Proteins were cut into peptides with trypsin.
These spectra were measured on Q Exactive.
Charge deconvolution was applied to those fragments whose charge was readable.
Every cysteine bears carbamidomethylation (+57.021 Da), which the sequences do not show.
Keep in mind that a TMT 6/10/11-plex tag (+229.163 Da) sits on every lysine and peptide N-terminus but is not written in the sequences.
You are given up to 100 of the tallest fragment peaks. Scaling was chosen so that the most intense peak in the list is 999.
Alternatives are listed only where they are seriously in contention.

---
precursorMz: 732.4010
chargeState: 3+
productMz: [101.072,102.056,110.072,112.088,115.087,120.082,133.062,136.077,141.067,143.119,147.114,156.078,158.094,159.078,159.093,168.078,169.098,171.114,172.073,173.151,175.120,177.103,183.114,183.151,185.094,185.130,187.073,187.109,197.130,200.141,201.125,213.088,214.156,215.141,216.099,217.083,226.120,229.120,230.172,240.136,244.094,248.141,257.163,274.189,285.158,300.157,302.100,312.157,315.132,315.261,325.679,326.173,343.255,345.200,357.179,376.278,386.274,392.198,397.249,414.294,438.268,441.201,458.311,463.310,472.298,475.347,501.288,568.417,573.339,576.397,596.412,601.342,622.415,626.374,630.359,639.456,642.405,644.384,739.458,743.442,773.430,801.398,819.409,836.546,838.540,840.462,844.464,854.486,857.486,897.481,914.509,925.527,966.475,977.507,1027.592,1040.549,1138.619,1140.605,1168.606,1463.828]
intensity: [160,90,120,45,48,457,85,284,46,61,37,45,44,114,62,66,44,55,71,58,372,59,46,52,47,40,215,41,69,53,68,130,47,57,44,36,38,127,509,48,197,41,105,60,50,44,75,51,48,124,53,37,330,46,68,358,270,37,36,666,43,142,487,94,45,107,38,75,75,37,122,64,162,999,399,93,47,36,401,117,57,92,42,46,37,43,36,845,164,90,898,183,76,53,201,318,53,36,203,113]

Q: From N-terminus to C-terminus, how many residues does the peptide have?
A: 19 residues long.

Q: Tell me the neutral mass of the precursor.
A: M = (m/z − 1.00728) × 3 = 2194.181 Da.

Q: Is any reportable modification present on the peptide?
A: No, none to report.

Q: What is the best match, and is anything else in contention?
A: IAPDLDADQIGNIGDALVR
Assignment confidence: 99%

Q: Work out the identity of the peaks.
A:
y1	175.120
y2	274.189
y4	458.311
y5	573.339
y6	630.359
y7	743.442
y8	857.486
y9	914.509
y10	1027.592
b1	343.255
b2	414.294
b4	626.374
b5	739.458
b6	854.486
b7	925.527
b8	1040.549
b9	1168.606
y1-NH3	158.094
y2-NH3	257.163
y8-NH3	840.462
y9-NH3	897.481
y11-NH3	1138.619
a1	315.261
internal IG-CO	143.119
internal DA-CO	159.078
internal AP	169.098
internal IG	171.114
internal GN	172.073
internal PD-CO	185.094
internal AL	185.130
internal DA	187.073
internal DL-CO	201.125
internal PD	213.088
internal DQ-CO	216.099
internal DL	229.120
internal DQ	244.094
internal IGN	285.158
internal LDA	300.157
internal DAD	302.100
internal ADQ	315.132
internal PDL	326.173
internal DQI	357.179
internal PDLD	441.201
imm Q	101.072
imm R-NH3	112.088
whole tag	230.172

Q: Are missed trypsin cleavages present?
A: No missed cleavages.

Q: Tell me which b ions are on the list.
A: b1, b2, b4, b5, b6, b7, b8 and b9.

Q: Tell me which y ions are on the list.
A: y1, y2, y4, y5, y6, y7, y8, y9 and y10.

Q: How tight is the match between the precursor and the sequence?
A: Taking 732.4005 as the calculated m/z, the error equals +0.7 ppm.